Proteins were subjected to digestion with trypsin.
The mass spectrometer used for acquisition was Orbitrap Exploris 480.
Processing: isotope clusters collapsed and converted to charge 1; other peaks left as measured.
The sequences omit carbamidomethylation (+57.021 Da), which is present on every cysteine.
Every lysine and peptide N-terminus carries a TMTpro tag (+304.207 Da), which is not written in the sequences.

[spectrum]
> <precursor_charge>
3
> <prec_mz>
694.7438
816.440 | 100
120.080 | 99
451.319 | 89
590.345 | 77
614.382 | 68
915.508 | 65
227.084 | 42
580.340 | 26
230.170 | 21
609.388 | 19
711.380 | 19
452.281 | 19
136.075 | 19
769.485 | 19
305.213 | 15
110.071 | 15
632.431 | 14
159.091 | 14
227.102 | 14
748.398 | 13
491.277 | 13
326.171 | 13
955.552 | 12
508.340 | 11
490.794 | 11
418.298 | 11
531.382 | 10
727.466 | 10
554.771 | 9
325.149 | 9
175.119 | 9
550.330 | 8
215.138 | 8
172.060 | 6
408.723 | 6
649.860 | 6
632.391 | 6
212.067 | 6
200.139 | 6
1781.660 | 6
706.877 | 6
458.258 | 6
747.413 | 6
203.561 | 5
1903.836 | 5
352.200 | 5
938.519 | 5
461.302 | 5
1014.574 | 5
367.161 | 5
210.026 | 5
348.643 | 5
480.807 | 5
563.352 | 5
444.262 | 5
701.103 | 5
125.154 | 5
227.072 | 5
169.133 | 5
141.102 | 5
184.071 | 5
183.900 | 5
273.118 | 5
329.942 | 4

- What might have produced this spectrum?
  GEVPEVVLNNLYK
Estimated confidence: 0.99

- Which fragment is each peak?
  136.075 → Y immonium
227.102 → internal PE
305.213 → cleaved tag
326.171 → internal EVP
451.319 → y_1
491.277 → b_2
590.345 → b_3
614.382 → y_2
727.466 → y_3
816.440 → b_5
915.508 → b_6
938.519 → y_5-NH3
955.552 → y_5
1014.574 → b_7

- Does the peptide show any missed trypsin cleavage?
  No site was missed.

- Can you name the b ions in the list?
  b2, b3, b5, b6 and b7.